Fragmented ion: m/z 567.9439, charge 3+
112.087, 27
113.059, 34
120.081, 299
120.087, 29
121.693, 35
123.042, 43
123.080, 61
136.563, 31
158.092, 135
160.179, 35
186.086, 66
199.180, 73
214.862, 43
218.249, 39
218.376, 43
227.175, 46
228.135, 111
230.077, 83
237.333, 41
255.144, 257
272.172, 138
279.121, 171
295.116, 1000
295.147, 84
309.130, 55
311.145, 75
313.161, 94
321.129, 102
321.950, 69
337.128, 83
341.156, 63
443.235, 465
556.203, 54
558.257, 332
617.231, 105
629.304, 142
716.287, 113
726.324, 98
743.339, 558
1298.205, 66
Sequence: FDDNAAVIINADGNPR (0.90)
Modifications: none
Chemical formula: C72H112N22O26
Error: -1.1 ppm
Organism: Synechococcus elongatus
Measured neutral mass: 1700.810 Da
Order taken from the database: F1-I9, G13-N14, P15-R16
Identified fragments:
mz,ion
112.087,R-NH3 immonium
120.081,F immonium
158.092,y1-NH3
186.086,internal NA
199.180,internal II-CO
227.175,internal II
228.135,internal IN
230.077,internal DN
255.144,y2-NH3
272.172,y2
443.235,y4
558.257,y5
617.231,b6-NH3
629.304,y6
716.287,b7-NH3
726.324,y7-NH3
743.339,y7

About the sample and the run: Origin (species): Synechococcus elongatus PCC 7942 = FACHB-805. Conditions of this sample: strain: PCC 7942; material: cells; genotype: sucrose export strain (CscB-SPS); extract: streptavidin-enriched biotinylated proteins; comparison: CikB-APEX2 bait versus parent strain without fusion. Cleaved with trypsin. The peptides were measured on Q Exactive. Fragments with a clear isotope pattern were recalculated as singly charged ions.